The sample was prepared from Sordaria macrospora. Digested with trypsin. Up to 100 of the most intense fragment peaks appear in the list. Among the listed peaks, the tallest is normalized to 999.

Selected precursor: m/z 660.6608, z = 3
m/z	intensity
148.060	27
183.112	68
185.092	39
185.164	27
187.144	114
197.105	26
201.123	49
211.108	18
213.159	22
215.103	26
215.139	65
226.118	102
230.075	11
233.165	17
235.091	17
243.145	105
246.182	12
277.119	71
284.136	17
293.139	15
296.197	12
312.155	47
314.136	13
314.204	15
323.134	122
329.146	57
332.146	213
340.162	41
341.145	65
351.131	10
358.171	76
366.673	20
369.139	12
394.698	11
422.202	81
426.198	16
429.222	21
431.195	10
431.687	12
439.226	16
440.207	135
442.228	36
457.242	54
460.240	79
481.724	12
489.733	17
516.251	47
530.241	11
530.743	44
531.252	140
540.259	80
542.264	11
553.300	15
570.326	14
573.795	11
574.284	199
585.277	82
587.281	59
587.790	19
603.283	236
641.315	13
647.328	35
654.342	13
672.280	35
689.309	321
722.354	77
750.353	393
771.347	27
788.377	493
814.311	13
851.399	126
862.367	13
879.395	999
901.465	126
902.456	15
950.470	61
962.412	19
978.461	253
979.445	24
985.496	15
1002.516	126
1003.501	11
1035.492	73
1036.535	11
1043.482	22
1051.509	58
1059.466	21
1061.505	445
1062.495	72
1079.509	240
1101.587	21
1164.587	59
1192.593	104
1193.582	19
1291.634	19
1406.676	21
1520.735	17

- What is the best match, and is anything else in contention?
  RTGNSSFEVTLVDNKPSE
Match probability: 0.99
Alternatives: none in contention

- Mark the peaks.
  148.060 -> y(1), 183.112 -> internal VT-H2O, 185.092 -> internal PS, 185.164 -> internal LV-CO, 187.144 -> internal TL-CO, 201.123 -> internal VT, 213.159 -> internal LV, 215.103 -> internal VD, 215.139 -> internal TL, 230.075 -> internal DN, 235.091 -> y(2), 243.145 -> internal NK, 277.119 -> internal FE, 293.139 -> b(6)-H2O++, 296.197 -> internal VTL-H2O, 314.136 -> y(3)-H2O, 314.204 -> internal VTL, 329.146 -> internal VDN, 332.146 -> y(3), 358.171 -> internal DNK, 366.673 -> b(7)-H2O++, 429.222 -> b(4), 431.195 -> b(8)-H2O++, 431.687 -> b(8)-NH3++, 442.228 -> y(4)-H2O, 457.242 -> internal VDNK, 460.240 -> y(4), 489.733 -> b(9)++, 516.251 -> b(5), 531.252 -> b(10)-H2O++, 540.259 -> b(10)++, 574.284 -> y(5), 585.277 -> b(6)-H2O, 587.790 -> b(11)-H2O++, 603.283 -> b(6), 672.280 -> y(6)-NH3, 689.309 -> y(6), 722.354 -> a(7), 750.353 -> b(7), 771.347 -> y(7)-NH3, 788.377 -> y(7), 851.399 -> a(8), 862.367 -> b(8)-NH3, 879.395 -> b(8), 901.465 -> y(8), 950.470 -> a(9), 978.461 -> b(9), 1002.516 -> y(9), 1051.509 -> a(10), 1061.505 -> b(10)-H2O, 1079.509 -> b(10), 1101.587 -> y(10), 1192.593 -> b(11), 1520.735 -> b(14)

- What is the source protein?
  APP protein (app, Q50JB7), residues 191 to 208.

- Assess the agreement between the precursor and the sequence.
  The m/z calculates to 660.6605, so the error is +0.5 ppm.